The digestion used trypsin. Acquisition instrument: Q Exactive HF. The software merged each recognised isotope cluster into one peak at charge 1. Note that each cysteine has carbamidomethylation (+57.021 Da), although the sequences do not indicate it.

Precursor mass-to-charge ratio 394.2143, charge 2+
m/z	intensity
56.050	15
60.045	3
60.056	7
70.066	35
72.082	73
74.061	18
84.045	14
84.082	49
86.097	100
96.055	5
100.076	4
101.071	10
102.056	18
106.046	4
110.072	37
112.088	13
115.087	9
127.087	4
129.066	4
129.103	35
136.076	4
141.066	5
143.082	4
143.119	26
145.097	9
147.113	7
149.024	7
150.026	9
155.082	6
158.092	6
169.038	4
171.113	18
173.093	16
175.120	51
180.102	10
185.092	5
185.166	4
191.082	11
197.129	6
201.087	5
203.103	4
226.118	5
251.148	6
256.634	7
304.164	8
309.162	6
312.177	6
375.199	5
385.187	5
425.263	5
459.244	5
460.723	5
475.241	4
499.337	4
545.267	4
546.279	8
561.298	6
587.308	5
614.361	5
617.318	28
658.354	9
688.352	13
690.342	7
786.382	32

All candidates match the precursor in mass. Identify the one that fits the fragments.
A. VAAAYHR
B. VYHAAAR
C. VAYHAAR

A: VAAAYHR. Totals of matched b and y ions: 8 for A, 2 for B and 5 for C.

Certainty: 0.99
Assignments: 175.120: y1 | 312.177: y2 | 475.241: y3 | 546.279: y4 | 617.318: y5 | 309.162: y5++ | 688.352: y6 | 171.113: b2 | 158.092: y1-NH3 | 143.119: a2 | 72.082: Imm-V | 110.072: Imm-H | 112.088: Imm-R-NH3 | 136.076: Imm-Y